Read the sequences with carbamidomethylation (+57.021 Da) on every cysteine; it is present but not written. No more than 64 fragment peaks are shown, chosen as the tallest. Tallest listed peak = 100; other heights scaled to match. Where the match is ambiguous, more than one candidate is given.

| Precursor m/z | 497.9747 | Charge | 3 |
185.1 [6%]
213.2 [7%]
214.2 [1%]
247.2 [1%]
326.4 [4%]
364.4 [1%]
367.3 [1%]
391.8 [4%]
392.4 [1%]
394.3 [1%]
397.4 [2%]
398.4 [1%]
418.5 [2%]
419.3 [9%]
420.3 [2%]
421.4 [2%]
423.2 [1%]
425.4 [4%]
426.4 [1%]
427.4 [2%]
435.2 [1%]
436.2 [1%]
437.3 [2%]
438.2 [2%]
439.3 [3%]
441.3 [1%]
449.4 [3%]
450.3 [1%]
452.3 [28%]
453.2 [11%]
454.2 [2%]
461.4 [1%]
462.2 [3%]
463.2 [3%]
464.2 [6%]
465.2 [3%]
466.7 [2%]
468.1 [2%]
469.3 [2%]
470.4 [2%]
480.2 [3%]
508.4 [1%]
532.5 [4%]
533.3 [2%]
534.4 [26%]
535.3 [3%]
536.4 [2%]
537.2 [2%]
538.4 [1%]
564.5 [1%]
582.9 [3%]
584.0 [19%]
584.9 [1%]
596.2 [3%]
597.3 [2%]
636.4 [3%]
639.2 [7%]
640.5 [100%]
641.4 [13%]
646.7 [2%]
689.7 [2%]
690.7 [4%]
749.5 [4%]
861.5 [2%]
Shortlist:
#1 LVLVLGDLHIPHR[+10.0083], probability 0.99
Mods: a heavy SILAC label on R13
Theoretical neutral mass: 1490.8961 Da
Explained intensity: 53%
Bond coverage: 7 of 12
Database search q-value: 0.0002
Order not fixed by the main ion series: L1-V2, L5-G6, L8-H9, P11-R13
Fragment matches:
b2	213.2
b3	326.4
y6^2	391.8
y3	419.3
y3 isotope	420.3
b4	425.4
b4 isotope	426.4
y7^2	449.4
y4	532.5
y9^2	534.4
y10^2	584.0
y11^2	640.5

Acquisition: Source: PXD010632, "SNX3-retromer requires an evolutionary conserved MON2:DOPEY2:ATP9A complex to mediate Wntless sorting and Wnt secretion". The sample was taken from Homo sapiens. Sample conditions: strain: RPE-1; material: cell lysate; extract: GFP nanotrap immunoprecipitation; silac channels: GFP (light), GFP-SNX3 (medium), GFP-SNX12 (heavy). Cleavage enzyme: trypsin. MS instrument: LTQ Orbitrap Velos | fragmentation: CID. Fragment masses are of low resolution, good to about 0.5 m/z.